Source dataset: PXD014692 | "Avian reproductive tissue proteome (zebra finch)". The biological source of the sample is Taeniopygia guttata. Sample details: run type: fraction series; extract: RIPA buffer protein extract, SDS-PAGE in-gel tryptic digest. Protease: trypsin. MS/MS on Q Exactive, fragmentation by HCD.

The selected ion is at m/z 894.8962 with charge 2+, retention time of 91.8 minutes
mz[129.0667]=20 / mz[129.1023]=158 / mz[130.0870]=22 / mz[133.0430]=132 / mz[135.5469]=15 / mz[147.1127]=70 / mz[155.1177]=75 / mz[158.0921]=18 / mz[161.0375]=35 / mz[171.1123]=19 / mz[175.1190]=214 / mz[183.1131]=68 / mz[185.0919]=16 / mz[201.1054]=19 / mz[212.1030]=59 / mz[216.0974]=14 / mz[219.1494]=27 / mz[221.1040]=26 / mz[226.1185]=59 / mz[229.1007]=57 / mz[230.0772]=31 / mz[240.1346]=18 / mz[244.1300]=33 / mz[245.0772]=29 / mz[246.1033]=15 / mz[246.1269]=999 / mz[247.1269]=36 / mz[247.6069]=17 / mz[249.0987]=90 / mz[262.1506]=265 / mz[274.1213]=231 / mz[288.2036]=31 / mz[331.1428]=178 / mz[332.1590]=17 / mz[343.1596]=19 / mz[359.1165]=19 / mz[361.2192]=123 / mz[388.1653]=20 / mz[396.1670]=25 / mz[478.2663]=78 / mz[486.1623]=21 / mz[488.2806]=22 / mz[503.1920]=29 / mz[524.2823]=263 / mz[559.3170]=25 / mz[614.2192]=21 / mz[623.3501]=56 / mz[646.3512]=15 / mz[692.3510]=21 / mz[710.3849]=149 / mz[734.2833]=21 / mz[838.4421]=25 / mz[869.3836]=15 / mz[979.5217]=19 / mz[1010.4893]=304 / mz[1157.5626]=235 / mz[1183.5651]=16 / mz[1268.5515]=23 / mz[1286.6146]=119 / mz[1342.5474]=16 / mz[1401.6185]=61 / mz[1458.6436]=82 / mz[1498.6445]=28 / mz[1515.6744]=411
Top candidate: C[Carbamidomethyl]LGGDEFDGQSVYVSR - 99%
Chemical formula: C75H113N21O28S
Theoretical neutral mass: 1787.7785 Da
Bond coverage: 13 of 15
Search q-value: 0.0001
Protein: NAD(P)-binding domain-containing protein (A0A674H3V4)
Taxon: Taeniopygia guttata
Precursor neutral mass: 1787.778 Da
Order not fixed by the main ion series: C1-L2, D8-G9
Peak assignments: a1 133.0430, y1-NH3 158.0921, internal LG 171.1123, y1 175.1190, internal QS 216.0974, internal GGD 230.0772, internal DE 245.0772, a2 246.1269, y2 262.1506, b2 274.1213, b3 331.1428, internal LGGD 343.1596, internal GGDE 359.1165, y3 361.2192, b4 388.1653, b5 503.1920, y4 524.2823, b6-H2O 614.2192, y5 623.3501, y6 710.3849, y7 838.4421, y9 1010.4893, y10 1157.5626, y12 1401.6185, y13 1458.6436, y14-NH3 1498.6445, y14 1515.6744